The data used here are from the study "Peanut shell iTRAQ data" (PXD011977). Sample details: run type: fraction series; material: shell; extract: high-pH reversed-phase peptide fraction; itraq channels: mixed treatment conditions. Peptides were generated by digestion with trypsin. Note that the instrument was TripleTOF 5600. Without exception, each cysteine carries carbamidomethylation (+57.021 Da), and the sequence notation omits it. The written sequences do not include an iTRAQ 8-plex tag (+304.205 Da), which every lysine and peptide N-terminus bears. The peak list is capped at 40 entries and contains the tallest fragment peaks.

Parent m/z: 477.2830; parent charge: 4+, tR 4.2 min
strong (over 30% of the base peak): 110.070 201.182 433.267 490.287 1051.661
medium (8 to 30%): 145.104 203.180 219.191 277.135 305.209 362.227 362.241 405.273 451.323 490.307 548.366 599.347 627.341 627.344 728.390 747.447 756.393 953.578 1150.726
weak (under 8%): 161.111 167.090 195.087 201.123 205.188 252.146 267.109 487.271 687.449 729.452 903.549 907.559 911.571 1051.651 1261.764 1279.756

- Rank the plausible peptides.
  GAGHEVPLHRPK [0.99]

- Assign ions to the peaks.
  110.07: H immonium, 167.09: internal GH-CO, 195.09: internal GH, 267.11: internal HE, 305.21: intact tag, 362.23: b1, 405.27: a2, 433.27: b2, 451.32: y1, 490.29: b3, 548.37: y2, 599.35: a4, 627.34: b4, 687.45: y3-NH3, 728.39: b11(2+), 756.39: b5, 1051.66: y6, 1150.73: y7, 1261.76: y8-H2O, 1279.76: y8

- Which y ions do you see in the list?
  y1, y2, y6, y7 and y8.

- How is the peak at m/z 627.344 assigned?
  m/z 627.344, ion b4, the first 4 residues (GAGH), charge 1+.

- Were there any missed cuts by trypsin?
  Zero missed sites.